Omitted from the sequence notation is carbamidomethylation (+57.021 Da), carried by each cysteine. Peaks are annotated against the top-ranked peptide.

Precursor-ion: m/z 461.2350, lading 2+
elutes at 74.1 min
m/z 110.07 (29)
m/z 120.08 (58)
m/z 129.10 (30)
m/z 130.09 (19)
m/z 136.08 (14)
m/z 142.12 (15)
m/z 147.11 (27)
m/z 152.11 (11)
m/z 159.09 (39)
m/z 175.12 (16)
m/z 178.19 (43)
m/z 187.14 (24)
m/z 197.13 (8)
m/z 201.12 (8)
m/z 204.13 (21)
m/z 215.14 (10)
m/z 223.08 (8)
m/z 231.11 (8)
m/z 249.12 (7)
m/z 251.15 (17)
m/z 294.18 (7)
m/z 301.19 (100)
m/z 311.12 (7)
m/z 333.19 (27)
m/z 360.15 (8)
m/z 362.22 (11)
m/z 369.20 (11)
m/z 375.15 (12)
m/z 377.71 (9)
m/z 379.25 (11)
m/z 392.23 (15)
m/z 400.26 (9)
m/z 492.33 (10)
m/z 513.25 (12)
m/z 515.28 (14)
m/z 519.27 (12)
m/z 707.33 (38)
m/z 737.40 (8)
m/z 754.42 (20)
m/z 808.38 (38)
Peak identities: y1 147.11, y2 333.19, y3 519.27, y5 707.33, y6 808.38, b2 215.14, y1-H2O 129.10, y1-NH3 130.09, b2-H2O 197.13, a2 187.14, int(GMW) 375.15, immonium W 159.09
Sequence: LTGMWWK
ID confidence: 0.99
PTMs: none | Elemental formula: C45H64N10O9S | Theoretical neutral mass: 920.4578 Da | Error: -2.6 ppm | Explained intensity: 36% | Organism: Homo sapiens | Observed mass: 920.455 Da | Residues whose order the peaks leave open: G3-M4
Probably co-isolated: KIHLFDIDVPGK (3+), giving y2 204.13, y3 301.19, b3 379.25, y5 515.28, b6 754.42

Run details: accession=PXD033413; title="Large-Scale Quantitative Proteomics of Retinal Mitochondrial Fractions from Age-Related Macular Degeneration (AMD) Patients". Source organism: Homo sapiens. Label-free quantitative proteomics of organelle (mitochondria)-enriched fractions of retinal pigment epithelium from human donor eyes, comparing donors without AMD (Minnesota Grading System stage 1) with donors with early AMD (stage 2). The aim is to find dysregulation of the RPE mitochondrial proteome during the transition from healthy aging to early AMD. Conditions of this sample: material: retinal pigment epithelium, organelle-enriched fraction; clinical group: early AMD (Minnesota Grading System stage 2). The digestion used trypsin. The instrument was Orbitrap Fusion Lumos.